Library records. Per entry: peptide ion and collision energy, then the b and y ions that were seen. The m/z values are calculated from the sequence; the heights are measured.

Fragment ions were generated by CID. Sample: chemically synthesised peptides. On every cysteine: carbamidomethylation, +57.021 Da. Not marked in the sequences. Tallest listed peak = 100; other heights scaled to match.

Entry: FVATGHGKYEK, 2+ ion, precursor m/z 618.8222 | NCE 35
[247.1441, 17] = b2
[276.1554, 3] = y2
[318.1812, 6] = b3
[381.2007, 6] = y6²⁺
[409.7114, 4] = y7²⁺
[419.2289, 3] = b4
[439.2187, 13] = y3
[460.2352, 10] = y8²⁺
[476.2504, 3] = b5
[481.2481, 2] = b9²⁺
[495.7538, 100] = y9²⁺
[545.2880, 27] = y10²⁺
[567.3137, 7] = y4
[624.3351, 5] = y5
[670.3307, 4] = b7
[761.3940, 14] = y6
[798.4257, 9] = b8
[818.4155, 31] = y7
[919.4632, 26] = y8
[961.4890, 6] = b9
[990.5003, 51] = y9
[1090.5316, 30] = b10

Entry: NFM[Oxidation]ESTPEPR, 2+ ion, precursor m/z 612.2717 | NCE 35
[175.1190, 3] = y1
[262.1186, 14] = b2
[272.1717, 40] = y2
[401.2143, 3] = y3
[409.1540, 15] = b3
[481.7160, 20] = y8²⁺
[498.2671, 100] = y4
[538.1966, 31] = b4
[555.2502, 23] = y9²⁺
[599.3148, 34] = y5
[625.2286, 11] = b5
[686.3468, 38] = y6
[726.2763, 28] = b6
[815.3893, 37] = y7
[823.3291, 5] = b7
[952.3717, 25] = b8
[962.4247, 38] = y8
[1049.4244, 9] = b9

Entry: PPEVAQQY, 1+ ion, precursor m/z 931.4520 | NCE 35
[310.1397, 4] = y2
[324.1554, 36] = b3
[423.2238, 68] = b4
[438.1983, 2] = y3
[494.2609, 61] = b5
[509.2354, 4] = y4
[608.3038, 5] = y5
[622.3195, 72] = b6
[737.3464, 1] = y6
[750.3781, 100] = b7
[834.3992, 39] = y7

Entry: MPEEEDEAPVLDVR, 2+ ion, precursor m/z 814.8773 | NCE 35
[274.1874, 29] = y2
[358.1431, 7] = b3
[389.2143, 8] = y3
[487.1857, 7] = b4
[502.2984, 7] = y4
[601.3668, 4] = y5
[616.2283, 13] = b5
[698.4196, 100] = y6
[700.8306, 3] = y12²⁺
[731.2552, 22] = b6
[749.3570, 29] = y13²⁺
[769.4567, 43] = y7
[860.2979, 14] = b7
[898.4993, 26] = y8
[931.3350, 28] = b8
[1013.5262, 34] = y9
[1127.4562, 7] = b10
[1142.5688, 26] = y10
[1240.5402, 7] = b11
[1271.6113, 16] = y11
[1355.5671, 25] = b12
[1400.6539, 9] = y12
[1454.6355, 4] = b13
[1497.7068, 2] = y13

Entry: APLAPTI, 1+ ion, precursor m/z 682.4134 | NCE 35
[233.1496, 6] = y2
[282.1812, 18] = b3
[330.2024, 100] = y3
[353.2183, 47] = b4
[401.2395, 20] = y4
[450.2711, 5] = b5
[514.3235, 2] = y5
[551.3188, 14] = b6
[611.3763, 6] = y6

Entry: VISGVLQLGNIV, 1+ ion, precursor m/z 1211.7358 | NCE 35
[643.3774, 3] = y6
[697.4243, 6] = b7
[756.4614, 2] = y7
[810.5084, 11] = b8
[867.5298, 4] = b9
[981.5728, 15] = b10
[999.5833, 5] = y10
[1094.6569, 100] = b11

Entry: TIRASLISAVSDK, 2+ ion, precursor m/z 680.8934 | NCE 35
[215.1390, 1] = b2
[262.1397, 13] = y2
[349.1718, 41] = y3
[371.2401, 7] = b3
[416.7424, 2] = y8²⁺
[421.7584, 5] = b8²⁺
[442.2773, 5] = b4
[448.2402, 23] = y4
[457.2769, 5] = b9²⁺
[460.2584, 3] = y9²⁺
[495.7769, 3] = y10²⁺
[506.8111, 4] = b10²⁺
[519.2773, 14] = y5
[529.3093, 7] = b5
[550.3271, 6] = b11²⁺
[573.8275, 9] = y11²⁺
[606.3093, 35] = y6
[607.8406, 6] = b12²⁺
[630.3695, 11] = y12²⁺
[642.3933, 20] = b6
[719.3934, 12] = y7
[755.4774, 44] = b7
[832.4775, 5] = y8
[842.5094, 20] = b8
[913.5466, 61] = b9
[919.5095, 6] = y9
[990.5466, 16] = y10
[1012.6149, 100] = b10
[1099.6470, 30] = b11
[1146.6477, 2] = y11
[1214.6740, 66] = b12

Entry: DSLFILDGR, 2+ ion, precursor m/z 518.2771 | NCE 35
[175.1190, 2] = y1
[203.0663, 4] = b2
[232.1404, 10] = y2
[316.1503, 21] = b3
[347.1674, 41] = y3
[360.7056, 2] = y6²⁺
[417.2476, 15] = y7²⁺
[460.2514, 100] = y4
[463.2187, 55] = b4
[573.3355, 94] = y5
[576.3028, 62] = b5
[689.3868, 30] = b6
[720.4039, 84] = y6
[804.4138, 8] = b7
[833.4880, 11] = y7
[861.4352, 1] = b8

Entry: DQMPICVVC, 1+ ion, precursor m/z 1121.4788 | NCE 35
[375.1333, 2] = b3
[537.2159, 9] = y4
[585.2701, 9] = b5
[745.3008, 9] = b6
[747.3528, 70] = y6
[844.3692, 57] = b7
[878.3932, 28] = y7
[943.4376, 100] = b8
[1006.4518, 2] = y8

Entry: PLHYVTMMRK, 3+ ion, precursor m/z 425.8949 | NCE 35
[147.1128, 3] = y1
[211.1441, 11] = b2
[217.6308, 18] = y3²⁺
[256.1368, 6] = b4²⁺
[283.1511, 6] = y4²⁺
[303.2139, 3] = y2
[305.6710, 21] = b5²⁺
[333.6749, 27] = y5²⁺
[348.2030, 17] = b3
[356.1949, 19] = b6²⁺
[383.2091, 23] = y6²⁺
[434.2544, 18] = y3
[464.7408, 15] = y7²⁺
[487.2354, 2] = b8²⁺
[511.2664, 22] = b4
[533.2703, 100] = y8²⁺
[565.2949, 39] = y4
[589.8123, 31] = y9²⁺
[610.3348, 12] = b5
[666.3426, 48] = y5
[711.3824, 6] = b6
[765.4109, 7] = y6
[928.4743, 3] = y7

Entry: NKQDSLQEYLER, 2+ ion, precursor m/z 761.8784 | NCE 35
[243.1452, 11] = b2
[304.1616, 6] = y2
[371.2037, 14] = b3
[417.2456, 13] = y3
[486.2307, 17] = b4
[573.2627, 4] = b5
[580.3090, 35] = y4
[640.8095, 2] = y10²⁺
[686.3468, 13] = b6
[704.8570, 45] = y11²⁺
[709.3515, 58] = y5
[814.4053, 8] = b7
[837.4101, 44] = y6
[943.4479, 11] = b8
[950.4942, 24] = y7
[1037.5262, 71] = y8
[1106.5112, 9] = b9
[1152.5531, 96] = y9
[1219.5953, 7] = b10
[1280.6117, 100] = y10
[1348.6379, 10] = b11

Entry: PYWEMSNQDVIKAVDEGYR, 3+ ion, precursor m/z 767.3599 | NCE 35
[261.1234, 6] = b2
[395.2037, 4] = y3
[447.2027, 6] = b3
[469.2405, 5] = y8²⁺
[524.2463, 20] = y4
[525.7825, 7] = y9²⁺
[575.3168, 3] = y10²⁺
[576.2453, 12] = b4
[632.8303, 2] = y11²⁺
[639.2733, 8] = y5
[696.8595, 3] = y12²⁺
[707.2858, 7] = b5
[738.3417, 9] = y6
[746.3505, 2] = b12²⁺
[753.8810, 8] = y13²⁺
[781.8690, 3] = b13²⁺
[794.3178, 2] = b6
[797.3970, 23] = y14²⁺
[809.3788, 11] = y7
[831.4033, 2] = b14²⁺
[862.9172, 35] = y15²⁺
[888.9167, 14] = b15²⁺
[908.3607, 1] = b7
[927.4385, 32] = y16²⁺
[937.4738, 4] = y8
[1020.4782, 100] = y17²⁺
[1036.4193, 2] = b8
[1050.5579, 3] = y9
[1102.0099, 13] = y18²⁺
[1149.6262, 1] = y10
[1151.4463, 3] = b9
[1250.5146, 2] = b10
[1363.5988, 3] = b11